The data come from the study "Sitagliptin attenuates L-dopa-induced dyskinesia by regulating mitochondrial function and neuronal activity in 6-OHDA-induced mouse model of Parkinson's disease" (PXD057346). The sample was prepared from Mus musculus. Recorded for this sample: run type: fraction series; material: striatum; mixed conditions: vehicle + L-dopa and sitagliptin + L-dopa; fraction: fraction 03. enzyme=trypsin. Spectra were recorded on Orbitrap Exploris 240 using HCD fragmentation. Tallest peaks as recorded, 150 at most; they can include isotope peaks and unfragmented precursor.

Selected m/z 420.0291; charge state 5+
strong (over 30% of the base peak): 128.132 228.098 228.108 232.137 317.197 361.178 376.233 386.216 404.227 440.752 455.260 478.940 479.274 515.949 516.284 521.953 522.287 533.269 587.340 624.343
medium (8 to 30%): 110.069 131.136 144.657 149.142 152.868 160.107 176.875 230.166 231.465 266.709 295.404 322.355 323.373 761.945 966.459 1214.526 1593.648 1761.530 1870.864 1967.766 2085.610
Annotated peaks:
ion	m/z
imm(H)	110.069
reporter ion	128.132
reporter ion	131.136
cleaved tag	230.166
y2	232.137
b1	317.197
y3	361.178
a2	376.233
b2-H2O	386.216
b2	404.227
y7^2	440.752
y11^3	455.260
y12^3	478.940
y12^3+i	479.274
y13^3	521.953
y13^3+i	522.287
b3	533.269
y5	587.340
y10-NH3^2	624.343
Sequence: [+229.1629]-SSEEAVREVHRLIEGR
Reliability: confident, 99%
Alternatives: none
Protein: Tubulin polymerization-promoting protein (Tppp, Q7TQD2) | Position in protein: 131-146 | Protein's organism: Mus musculus | Measured neutral mass: 2095.109 Da | Order not shown by the fragments: V6-V9, H10-R11, G15-R16